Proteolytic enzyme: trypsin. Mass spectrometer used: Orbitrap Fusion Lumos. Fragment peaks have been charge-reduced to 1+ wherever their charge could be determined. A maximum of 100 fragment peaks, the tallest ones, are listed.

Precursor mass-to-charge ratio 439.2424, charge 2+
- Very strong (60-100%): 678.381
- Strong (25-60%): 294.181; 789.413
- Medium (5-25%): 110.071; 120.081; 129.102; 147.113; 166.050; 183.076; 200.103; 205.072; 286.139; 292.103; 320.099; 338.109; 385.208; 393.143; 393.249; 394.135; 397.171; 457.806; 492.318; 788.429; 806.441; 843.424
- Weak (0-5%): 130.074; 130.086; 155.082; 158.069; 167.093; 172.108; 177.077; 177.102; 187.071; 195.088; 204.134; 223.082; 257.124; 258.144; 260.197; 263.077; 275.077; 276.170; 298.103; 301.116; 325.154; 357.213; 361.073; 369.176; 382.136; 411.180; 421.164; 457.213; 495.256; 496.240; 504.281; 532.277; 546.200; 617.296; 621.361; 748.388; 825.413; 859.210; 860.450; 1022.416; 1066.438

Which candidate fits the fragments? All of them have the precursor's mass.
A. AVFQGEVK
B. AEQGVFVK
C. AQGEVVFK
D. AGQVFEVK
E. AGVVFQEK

C, peptide AQGEVVFK. Matched b and y ions per candidate: 2 for A, 4 for B, 9 for C, 4 for D and 2 for E.

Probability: 99%
Assignments: imm. F (120.081); y1-H2O (129.102); y1-NH3 (130.086); y1 (147.113); a2 (172.108); b2-NH3 (183.076); internal GE (187.071); b2 (200.103); b3 (257.124); y2-H2O (276.170); internal GEV (286.139); y2 (294.181); internal GEVV (385.208); y3 (393.249); y4 (492.318); y5 (621.361); y6 (678.381); y7-H2O (788.429); y7-NH3 (789.413); y7 (806.441)